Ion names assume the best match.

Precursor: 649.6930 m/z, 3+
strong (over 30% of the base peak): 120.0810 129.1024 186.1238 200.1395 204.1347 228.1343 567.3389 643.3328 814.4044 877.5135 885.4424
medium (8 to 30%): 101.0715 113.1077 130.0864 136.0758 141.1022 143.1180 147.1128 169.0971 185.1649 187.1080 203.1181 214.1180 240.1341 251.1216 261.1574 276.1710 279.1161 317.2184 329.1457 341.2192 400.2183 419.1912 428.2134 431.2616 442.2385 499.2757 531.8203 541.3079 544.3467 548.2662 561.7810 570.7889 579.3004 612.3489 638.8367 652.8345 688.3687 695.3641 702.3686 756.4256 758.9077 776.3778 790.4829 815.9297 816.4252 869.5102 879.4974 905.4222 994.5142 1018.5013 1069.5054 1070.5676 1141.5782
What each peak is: 120.0810 = b2-NH3(2+), 129.1024 = y1-H2O, 130.0864 = y1-NH3, 147.1128 = y1, 186.1238 = y2-H2O, 187.1080 = y2-NH3, 200.1395 = int LN-CO, 204.1347 = y2, 228.1343 = int LN, 317.2184 = y3, 341.2192 = int LNL, 431.2616 = y4, 442.2385 = b4, 531.8203 = y9(2+), 541.3079 = b5, 544.3467 = y5, 567.3389 = y10(2+), 570.7889 = b11-NH3(2+), 579.3004 = b11(2+), 612.3489 = b6, 652.8345 = b12(2+), 702.3686 = b13(2+), 758.9077 = b14(2+), 790.4829 = y7, 814.4044 = b8, 815.9297 = b15(2+), 816.4252 = b15(2+)+i, 877.5135 = y8, 885.4424 = b9, 1070.5676 = b10
Top hit: VRGEVASDAK(cam)SFVLNLGK
Confidence in the match: probable
Modifications: carbamidomethylation on K10
Formula: C85H143N25O27
Monoisotopic mass: 1946.0585 Da
Precursor mass error: -0.7 ppm
Matched intensity: 61%
From protein: Galectin-1 (Lgals1, P16045)
Location: 20-37
Taxon: Mus musculus
Observed mass: 1946.057 Da
Residues whose order the peaks leave open: V1-E4, S7-D8

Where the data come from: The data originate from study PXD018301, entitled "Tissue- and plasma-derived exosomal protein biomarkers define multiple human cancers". The study's record names Homo sapiens and Mus musculus. Sample conditions: strain: 4T1 (breast cancer cell line); material: exosomes from cell culture supernatant; extract: sequential ultracentrifugation, tryptic digest. Proteolysis: trypsin. Fragment ions were generated by HCD.